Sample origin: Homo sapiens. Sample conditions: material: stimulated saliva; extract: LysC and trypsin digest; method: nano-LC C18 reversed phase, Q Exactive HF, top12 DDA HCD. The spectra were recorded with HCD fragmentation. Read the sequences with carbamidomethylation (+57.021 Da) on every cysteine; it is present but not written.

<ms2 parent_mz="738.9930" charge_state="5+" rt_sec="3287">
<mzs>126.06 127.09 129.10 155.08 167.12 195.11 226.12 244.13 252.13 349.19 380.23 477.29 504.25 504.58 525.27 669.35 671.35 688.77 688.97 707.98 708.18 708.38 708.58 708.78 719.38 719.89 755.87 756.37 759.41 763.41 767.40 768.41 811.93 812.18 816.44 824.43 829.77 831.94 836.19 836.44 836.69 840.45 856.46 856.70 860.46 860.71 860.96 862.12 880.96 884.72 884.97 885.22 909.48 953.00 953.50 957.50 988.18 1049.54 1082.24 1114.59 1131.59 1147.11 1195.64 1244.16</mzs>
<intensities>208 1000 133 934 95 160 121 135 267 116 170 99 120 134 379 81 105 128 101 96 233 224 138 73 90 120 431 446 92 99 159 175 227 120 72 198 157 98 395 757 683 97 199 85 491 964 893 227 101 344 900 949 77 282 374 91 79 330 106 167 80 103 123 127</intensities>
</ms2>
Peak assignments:
| m/z | ion |
|---|---|
| 767.40 | y8 |
| 824.43 | y9 +G |
| 1049.54 | y11 +PQ |
| 525.27 | y11++ |
| 763.41 | y16++ |
| 811.93 | y17++ +P |
| 840.45 | y18++ +G |
| 953.00 | y20++ +PQ |
| 988.18 | y31+++ |
| 1082.24 | y34+++ +PGK |
| 1114.59 | y35+++ +P |
| 707.98 | y37^5 +PP |
| 155.08 | b2 +GP |
| 252.13 | b3 +P |
| 349.19 | b4 +P |
| 1131.59 | b24++ |
| 129.10 | y1-H2O |
| 831.94 | y18-NH3++ |
| 127.09 | a2 |
| 380.23 | PPGK internal |
| 708.18 | y37^5 iso1 |
| 708.38 | y37^5 iso2 |
| 708.58 | y37^5 iso3 |
| 768.41 | y8 iso1 |
| 953.50 | y20++ iso1 |
Ranking:
#1 GPPPPPGKPQGPPPQGGNKPQGPPPPGKPQGPPPQGGSK as its M+1 isotope, probability 85%
#2 another sequence or form, probability 15%
Mods: none
Monoisotopic mass: 3688.9226 Da
Bonds covered: 13 of 38
Protein match: Basic salivary proline-rich protein 2 (PRB2, P02812)
Stretches of unproven order: G1-P2, P6-K8, P9-K19, P20-Q21, P25-K28, P29-Q30, P32-K39